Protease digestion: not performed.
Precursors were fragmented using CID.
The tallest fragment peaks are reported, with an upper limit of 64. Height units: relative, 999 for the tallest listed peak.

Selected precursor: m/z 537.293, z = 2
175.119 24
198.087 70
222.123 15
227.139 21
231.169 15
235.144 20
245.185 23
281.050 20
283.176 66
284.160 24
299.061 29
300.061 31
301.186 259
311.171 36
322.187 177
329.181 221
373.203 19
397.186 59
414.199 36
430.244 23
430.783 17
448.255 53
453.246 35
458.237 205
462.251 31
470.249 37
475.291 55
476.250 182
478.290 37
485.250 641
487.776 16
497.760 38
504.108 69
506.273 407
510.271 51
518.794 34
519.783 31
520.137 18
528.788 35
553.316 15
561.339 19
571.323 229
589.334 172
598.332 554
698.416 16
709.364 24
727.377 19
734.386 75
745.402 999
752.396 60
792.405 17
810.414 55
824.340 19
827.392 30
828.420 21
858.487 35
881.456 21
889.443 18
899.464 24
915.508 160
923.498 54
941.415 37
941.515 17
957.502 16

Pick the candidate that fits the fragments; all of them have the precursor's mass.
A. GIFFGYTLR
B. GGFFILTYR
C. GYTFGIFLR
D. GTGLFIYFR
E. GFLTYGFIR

It's D: GTGLFIYFR. The matched b and y ions number 2 for A, 2 for B, 2 for C, 13 for D and 2 for E.

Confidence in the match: 99%
Peaks accounted for:
- y1, 175.119
- b3-H2O, 198.087
- a4, 301.186
- b4-H2O, 311.171
- y2, 322.187
- b4, 329.181
- y5^2, 373.203
- a5, 448.255
- b5-H2O, 458.237
- b5, 476.250
- y3, 485.250
- a6, 561.339
- b6-H2O, 571.323
- b6, 589.334
- y4, 598.332
- b7-H2O, 734.386
- y5, 745.402
- b7, 752.396
- y6, 858.487
- b8-H2O, 881.456
- b8, 899.464
- y7, 915.508